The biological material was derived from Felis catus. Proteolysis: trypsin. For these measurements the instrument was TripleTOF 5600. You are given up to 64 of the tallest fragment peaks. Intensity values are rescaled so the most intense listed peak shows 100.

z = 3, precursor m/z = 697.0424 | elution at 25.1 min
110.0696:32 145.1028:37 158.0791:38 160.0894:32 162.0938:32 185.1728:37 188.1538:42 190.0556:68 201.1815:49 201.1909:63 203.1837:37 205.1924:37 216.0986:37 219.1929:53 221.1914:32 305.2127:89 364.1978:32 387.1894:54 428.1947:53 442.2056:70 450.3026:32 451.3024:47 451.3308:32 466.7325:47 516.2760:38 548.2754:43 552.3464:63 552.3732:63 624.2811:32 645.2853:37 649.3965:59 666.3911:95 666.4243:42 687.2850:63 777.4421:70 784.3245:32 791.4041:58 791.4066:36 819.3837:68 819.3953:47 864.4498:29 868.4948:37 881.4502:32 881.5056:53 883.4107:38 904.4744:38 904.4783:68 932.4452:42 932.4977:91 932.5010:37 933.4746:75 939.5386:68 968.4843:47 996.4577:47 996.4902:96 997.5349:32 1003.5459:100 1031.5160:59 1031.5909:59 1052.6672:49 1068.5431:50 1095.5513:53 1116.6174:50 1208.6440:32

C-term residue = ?
K (lysine).

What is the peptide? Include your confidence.
(ac)-M(ox)M(ox)GHRPVLVLSQNTK(itraq8) [secure, 99%]

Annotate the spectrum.
451.3308 is y1 | 552.3732 is y2 | 666.4243 is y3 | 881.5056 is y5 | 190.0556 is b1 | 687.2850 is b5 | 784.3245 is b6 | 883.4107 is b7 | 442.2056 is b7^2 | 996.4902 is b8 | 1095.5513 is b9 | 548.2754 is b9^2 | 1208.6440 is b10 | 649.3965 is y3-NH3 | 777.4421 is y4-NH3 | 110.0696 is H immonium